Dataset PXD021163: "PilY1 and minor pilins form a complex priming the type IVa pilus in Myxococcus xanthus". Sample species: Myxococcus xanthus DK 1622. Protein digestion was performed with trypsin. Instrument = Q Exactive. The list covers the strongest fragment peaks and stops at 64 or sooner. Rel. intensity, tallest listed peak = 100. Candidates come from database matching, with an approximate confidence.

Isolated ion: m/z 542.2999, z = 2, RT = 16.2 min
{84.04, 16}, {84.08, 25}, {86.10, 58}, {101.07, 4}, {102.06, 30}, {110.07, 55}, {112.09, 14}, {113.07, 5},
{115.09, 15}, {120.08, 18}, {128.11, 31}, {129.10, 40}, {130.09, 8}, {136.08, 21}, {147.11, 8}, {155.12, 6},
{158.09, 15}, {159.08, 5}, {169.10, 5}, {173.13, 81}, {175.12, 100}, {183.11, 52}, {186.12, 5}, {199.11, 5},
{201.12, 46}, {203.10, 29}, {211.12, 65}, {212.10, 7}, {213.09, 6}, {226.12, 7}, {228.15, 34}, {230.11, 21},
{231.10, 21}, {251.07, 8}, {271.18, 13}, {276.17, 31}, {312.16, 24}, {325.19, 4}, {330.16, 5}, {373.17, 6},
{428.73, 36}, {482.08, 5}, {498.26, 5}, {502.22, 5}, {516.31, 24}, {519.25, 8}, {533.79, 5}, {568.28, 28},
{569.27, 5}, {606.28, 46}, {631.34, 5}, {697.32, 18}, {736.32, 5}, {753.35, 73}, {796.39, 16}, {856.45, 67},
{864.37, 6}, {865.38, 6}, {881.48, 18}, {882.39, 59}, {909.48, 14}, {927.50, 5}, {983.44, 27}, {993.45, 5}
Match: ARPQDEVLR 0.99
PTMs: none | Calculated mass: 1082.5833 Da | Error: +1.8 ppm | Matched intensity: 41% | Cleavages seen: 6 of 8 | Protein match: YchJ-like middle NTF2-like domain-containing protein (MXAN_6515, Q1CY85) | Location: 63-71
Explained peaks: 175.12 = y1; 516.31 = y4; 631.34 = y5; 856.45 = y7; 428.73 = y7^2; 228.15 = b2; 568.28 = b5; 697.32 = b6; 796.39 = b7; 909.48 = b8; 158.09 = y1-17; 271.18 = y2-17; 498.26 = y8-17^2; 211.12 = b2-17; 881.48 = a8; 533.79 = precursor-17^2; 84.04 = Imm-E-18; 86.10 = Imm-L/I; 101.07 = Imm-Q; 102.06 = Imm-E; 112.09 = Imm-R-17
Likely also present: VTEFSNETR, charge 2, m/z 541.76; its peaks: 201.12 = b2; 276.17 = y2; 330.16 = b3; 519.25 = y4; 606.28 = y5; 753.35 = y6; 882.39 = y7; 983.44 = y8